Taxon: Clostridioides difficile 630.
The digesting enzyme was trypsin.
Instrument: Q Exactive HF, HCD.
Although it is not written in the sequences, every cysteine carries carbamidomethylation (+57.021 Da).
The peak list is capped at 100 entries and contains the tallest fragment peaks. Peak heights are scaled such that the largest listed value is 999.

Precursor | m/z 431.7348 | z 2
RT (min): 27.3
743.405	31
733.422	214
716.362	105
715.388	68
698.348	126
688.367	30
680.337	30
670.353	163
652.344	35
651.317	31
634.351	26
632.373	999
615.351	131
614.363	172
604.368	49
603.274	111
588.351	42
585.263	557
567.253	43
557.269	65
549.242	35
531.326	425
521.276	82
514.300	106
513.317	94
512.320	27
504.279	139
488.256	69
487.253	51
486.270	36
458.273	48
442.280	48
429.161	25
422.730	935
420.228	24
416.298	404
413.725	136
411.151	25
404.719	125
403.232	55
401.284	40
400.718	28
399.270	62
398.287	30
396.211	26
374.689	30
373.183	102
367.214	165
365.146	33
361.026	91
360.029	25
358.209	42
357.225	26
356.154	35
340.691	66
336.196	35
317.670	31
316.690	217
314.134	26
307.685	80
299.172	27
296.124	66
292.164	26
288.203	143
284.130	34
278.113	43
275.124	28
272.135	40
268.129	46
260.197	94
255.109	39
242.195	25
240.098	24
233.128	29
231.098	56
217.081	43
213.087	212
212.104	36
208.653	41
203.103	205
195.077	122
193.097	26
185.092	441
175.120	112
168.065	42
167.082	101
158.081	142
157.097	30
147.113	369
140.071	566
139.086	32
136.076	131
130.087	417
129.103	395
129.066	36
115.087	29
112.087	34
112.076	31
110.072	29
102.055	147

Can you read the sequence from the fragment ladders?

Precursor record: m/z 431.7348 | charge 2+ | neutral mass 861.455 Da.

y ions in order from the C-terminus, measured from water plus a proton (19.018):
y1 147.113: +128.095 = K
y2 260.197: +113.084 = L/I
y3 416.298: +156.101 = R
y4 531.326: +115.028 = D
y5 632.373: +101.047 = T
y6 733.422: +101.049 = T
The last y ion falls 129.04 short of MH+, which corresponds to E

b ions in order from the N-terminus, measured from a proton (1.007):
b2 231.098: +230.091 = a gap (could be E + T, or M + V, in either order)
b? 603.274: +372.176 = a gap consistent with W + W
b? 716.362: +113.088 = L/I
Final b -> MH+ less water: 128.09 = K

Record: peptide ETTDRIK, matched; mass 861.456 Da, calculated. The masses do not tell L from I, so that choice is not read from the ladders.

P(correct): 0.99
Ion assignments: 102.055 a1, 112.087 imm(R-NH3), 129.103 y1-H2O, 130.087 y1-NH3, 147.113 y1, 203.103 a2, 213.087 b2-H2O, 217.081 int(TD), 231.098 b2, 260.197 y2, 272.135 int(DR), 307.685 y5-H2O²⁺, 314.134 b3-H2O, 316.690 y5²⁺, 358.209 y6-H2O²⁺, 367.214 y6²⁺, 373.183 int(TDR), 398.287 y3-H2O, 399.270 y3-NH3, 416.298 y3, 422.730 prec-H2O²⁺, 429.161 b4-H2O, 486.270 int(TDRI), 513.317 y4-H2O, 514.300 y4-NH3, 531.326 y4, 585.263 b5-H2O, 603.274 b5, 614.363 y5-H2O, 615.351 y5-NH3, 632.373 y5, 688.367 a6, 698.348 b6-H2O, 716.362 b6, 733.422 y6